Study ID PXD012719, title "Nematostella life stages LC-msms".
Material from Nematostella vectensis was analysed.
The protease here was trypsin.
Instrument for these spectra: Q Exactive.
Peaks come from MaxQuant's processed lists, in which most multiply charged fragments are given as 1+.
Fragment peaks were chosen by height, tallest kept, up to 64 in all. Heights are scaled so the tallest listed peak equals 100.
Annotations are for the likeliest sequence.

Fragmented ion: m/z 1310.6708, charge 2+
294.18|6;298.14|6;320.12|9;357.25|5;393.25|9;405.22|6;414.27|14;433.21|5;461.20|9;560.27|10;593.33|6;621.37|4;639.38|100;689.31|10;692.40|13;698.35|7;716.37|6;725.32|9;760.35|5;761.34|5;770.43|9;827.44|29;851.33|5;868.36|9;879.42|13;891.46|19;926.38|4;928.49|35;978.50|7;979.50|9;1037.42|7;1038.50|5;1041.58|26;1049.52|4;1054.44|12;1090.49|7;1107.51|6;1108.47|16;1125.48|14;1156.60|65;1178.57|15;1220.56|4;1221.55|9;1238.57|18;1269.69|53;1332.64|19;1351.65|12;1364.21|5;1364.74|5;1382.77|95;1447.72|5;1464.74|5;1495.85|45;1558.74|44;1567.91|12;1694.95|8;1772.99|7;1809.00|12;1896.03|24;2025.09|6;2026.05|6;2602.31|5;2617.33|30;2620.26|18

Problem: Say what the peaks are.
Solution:
  320.12 b3
  357.25 y3
  405.22 a4
  414.27 y4
  433.21 b4
  639.38 y6
  725.32 b6
  770.43 y7
  827.44 y8
  926.38 b8
  928.49 y9
  1037.42 b9-17
  1041.58 y10
  1054.44 b9
  1125.48 b10
  1156.60 y11
  1220.56 b11-18
  1221.55 b11-17
  1238.57 b11
  1269.69 y12
  1351.65 b12
  1382.77 y13
  1447.72 b13-17
  1464.74 b13
  1495.85 y14
  1694.95 y16
  1809.00 y17
  1896.03 y18

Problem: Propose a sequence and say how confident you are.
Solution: FGDIYESNQAILLDITGMPQGPLK
Conf.: very strong
Close rivals: -

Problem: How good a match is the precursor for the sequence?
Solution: Compared with the calculated m/z (1310.6700), the error amounts to +0.6 ppm.